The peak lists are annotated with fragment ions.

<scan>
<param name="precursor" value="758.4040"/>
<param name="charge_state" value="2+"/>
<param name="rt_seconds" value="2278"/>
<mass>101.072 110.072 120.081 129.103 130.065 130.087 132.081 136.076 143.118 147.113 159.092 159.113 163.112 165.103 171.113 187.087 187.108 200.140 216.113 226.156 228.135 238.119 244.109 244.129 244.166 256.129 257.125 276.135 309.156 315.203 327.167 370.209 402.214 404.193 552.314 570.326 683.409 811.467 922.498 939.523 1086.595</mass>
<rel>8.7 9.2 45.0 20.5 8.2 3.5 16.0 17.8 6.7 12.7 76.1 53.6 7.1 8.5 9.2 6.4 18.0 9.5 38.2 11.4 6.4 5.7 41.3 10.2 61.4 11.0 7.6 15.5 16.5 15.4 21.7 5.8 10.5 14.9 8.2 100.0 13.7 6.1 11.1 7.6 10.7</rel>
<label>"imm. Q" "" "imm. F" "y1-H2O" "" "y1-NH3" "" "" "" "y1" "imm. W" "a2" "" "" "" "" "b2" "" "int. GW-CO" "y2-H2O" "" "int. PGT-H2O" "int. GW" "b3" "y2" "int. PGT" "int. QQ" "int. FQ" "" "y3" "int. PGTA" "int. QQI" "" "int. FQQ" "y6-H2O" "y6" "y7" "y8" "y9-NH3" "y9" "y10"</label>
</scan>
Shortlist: {"SVGWFQQIPGTAPK": "99%"}
Modifications: none | Formula: C71H106N18O19 | Calculated mass: 1514.7882 Da | Explained intensity: 83% | Backbone bonds with an ion: 10 of 13 | Source protein: Immmunoglobulin lambda light chain variable region (IGL, A0A0A1E6F3) | Location: 53-66 | Precursor neutral mass: 1514.793 Da | Termini: one end was not made by the enzyme | Order not fixed by the main ion series: S1-V2, P9-T11

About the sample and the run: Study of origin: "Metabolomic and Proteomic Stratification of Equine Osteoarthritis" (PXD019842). The sample analysed here came from Equus caballus. Conditions of this sample: material: synovial fluid; extract: native (no depletion). The protease here was trypsin. Note that the instrument was Q Exactive.